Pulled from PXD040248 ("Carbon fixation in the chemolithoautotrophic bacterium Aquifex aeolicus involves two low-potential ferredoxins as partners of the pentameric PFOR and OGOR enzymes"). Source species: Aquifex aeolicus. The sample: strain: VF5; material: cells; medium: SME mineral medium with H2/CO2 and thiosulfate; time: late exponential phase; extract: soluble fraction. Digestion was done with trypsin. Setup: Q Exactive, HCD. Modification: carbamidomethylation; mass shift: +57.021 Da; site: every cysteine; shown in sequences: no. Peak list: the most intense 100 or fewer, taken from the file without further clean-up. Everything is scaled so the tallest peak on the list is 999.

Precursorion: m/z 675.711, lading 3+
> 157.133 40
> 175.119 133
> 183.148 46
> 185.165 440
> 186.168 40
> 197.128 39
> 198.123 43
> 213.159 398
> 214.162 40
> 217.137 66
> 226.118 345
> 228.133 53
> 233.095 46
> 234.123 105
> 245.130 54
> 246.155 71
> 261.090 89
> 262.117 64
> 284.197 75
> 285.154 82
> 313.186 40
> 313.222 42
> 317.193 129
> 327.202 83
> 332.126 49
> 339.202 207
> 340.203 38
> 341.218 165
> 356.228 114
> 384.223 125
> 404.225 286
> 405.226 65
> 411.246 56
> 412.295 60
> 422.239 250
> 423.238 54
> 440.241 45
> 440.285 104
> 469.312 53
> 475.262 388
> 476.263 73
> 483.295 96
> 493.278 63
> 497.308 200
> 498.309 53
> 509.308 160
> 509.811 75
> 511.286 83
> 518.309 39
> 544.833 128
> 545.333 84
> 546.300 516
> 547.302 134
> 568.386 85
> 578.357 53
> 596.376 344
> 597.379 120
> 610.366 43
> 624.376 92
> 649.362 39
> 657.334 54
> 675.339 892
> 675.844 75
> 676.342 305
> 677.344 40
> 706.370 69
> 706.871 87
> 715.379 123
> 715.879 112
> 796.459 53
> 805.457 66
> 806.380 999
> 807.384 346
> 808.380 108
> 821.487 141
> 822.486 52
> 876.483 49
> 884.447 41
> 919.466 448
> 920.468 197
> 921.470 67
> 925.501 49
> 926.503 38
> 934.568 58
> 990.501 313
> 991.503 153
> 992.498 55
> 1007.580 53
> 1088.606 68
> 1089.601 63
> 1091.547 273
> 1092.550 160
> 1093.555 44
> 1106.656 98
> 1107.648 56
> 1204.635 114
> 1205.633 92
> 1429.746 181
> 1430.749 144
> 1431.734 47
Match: IVAGVGVPQLTAIMEAASAAR (prob. 99%)
Modified residues: none
Molecular formula: C88H153N25O27S
Share of listed intensity explained: 72%
Bond coverage: 17 of 20
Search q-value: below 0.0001
Taxon: Aquifex aeolicus
Peaks accounted for:
175.119 → y1
185.165 → a2
186.168 → a2 isotope
197.128 → internal VP
198.123 → internal PQ-CO
213.159 → b2
214.162 → b2 isotope
217.137 → internal IM-CO
226.118 → internal PQ
228.133 → internal VAG
233.095 → internal ME-CO
245.130 → internal IM
246.155 → y2
261.090 → internal ME
284.197 → b3
285.154 → internal AGVG
313.186 → internal GVGV
313.222 → a4
317.193 → y3
327.202 → internal VAGV
332.126 → internal MEA
339.202 → internal PQL
340.203 → internal PQL isotope
341.218 → b4
404.225 → y4
405.226 → y4 isotope
412.295 → a5
440.285 → b5
469.312 → a6
475.262 → y5
476.263 → y5 isotope
497.308 → b6
498.309 → b6 isotope
511.286 → internal PQLTA
546.300 → y6
547.302 → y6 isotope
596.376 → b7
597.379 → b7 isotope
657.334 → y7-H2O
706.370 → y14-H2O^2+
706.871 → y14-H2O^2+ isotope
715.379 → y14^2+
715.879 → y14^2+ isotope
806.380 → y8
807.384 → y8 isotope
808.380 → y8 2nd isotope
821.487 → b9
822.486 → b9 isotope
919.466 → y9
920.468 → y9 isotope
921.470 → y9 2nd isotope
934.568 → b10
990.501 → y10
991.503 → y10 isotope
992.498 → y10 2nd isotope
1091.547 → y11
1092.550 → y11 isotope
1093.555 → y11 2nd isotope
1106.656 → b12
1204.635 → y12
1205.633 → y12 isotope
1429.746 → y14
1430.749 → y14 isotope